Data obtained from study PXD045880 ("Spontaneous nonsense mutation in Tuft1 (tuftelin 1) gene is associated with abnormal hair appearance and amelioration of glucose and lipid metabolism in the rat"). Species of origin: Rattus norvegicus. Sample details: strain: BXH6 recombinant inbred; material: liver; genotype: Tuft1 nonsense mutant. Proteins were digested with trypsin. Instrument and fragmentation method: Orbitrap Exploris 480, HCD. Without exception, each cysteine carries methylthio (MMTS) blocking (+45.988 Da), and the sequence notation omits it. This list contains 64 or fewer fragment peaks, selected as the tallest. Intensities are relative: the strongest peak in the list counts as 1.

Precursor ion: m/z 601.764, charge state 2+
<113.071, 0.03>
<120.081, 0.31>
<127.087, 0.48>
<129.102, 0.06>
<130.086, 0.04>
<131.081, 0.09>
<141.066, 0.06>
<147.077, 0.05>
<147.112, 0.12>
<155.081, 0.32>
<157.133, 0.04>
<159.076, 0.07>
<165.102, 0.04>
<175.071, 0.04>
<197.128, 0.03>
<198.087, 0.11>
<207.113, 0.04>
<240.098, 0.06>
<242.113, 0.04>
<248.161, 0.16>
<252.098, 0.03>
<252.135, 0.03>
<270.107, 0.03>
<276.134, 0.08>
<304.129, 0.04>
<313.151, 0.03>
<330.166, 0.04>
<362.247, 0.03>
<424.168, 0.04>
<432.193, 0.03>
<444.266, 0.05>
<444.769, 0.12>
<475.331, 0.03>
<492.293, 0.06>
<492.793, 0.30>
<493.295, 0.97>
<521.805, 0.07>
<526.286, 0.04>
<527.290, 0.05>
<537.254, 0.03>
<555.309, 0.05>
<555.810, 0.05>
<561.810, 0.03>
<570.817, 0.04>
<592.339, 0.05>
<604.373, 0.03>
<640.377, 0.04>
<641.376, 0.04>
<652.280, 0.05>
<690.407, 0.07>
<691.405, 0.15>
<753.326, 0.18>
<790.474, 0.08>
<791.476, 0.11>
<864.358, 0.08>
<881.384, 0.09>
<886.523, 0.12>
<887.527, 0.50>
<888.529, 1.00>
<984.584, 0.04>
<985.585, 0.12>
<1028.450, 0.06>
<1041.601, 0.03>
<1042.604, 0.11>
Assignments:
y1+ +K	147.11
y3+ +CQ	424.17
y4+ +L	537.25
y5+ +D	652.28
y6+ +T	753.33
y7+ +Q	881.38
y8+ +F	1028.45
b2+ +SS	175.07
y1-H2O+	129.10
y1-NH3+	130.09
y7-NH3+	864.36
b3-H2O+	304.13
a2+	147.08
imm F	120.08
Proposed peptides:
1) SSFQTDLCQK (confidence 99%)
PTMs: only the fixed ones | Calculated mass: 1201.5107 Da | Source protein: Solute carrier organic anion transporter family member 2A1 (Slco2a1, Q00910) | Position in protein: 136-145 | Taxon: Rattus norvegicus | Neutral mass: 1201.513 Da | Order not shown by the fragments: C8-Q9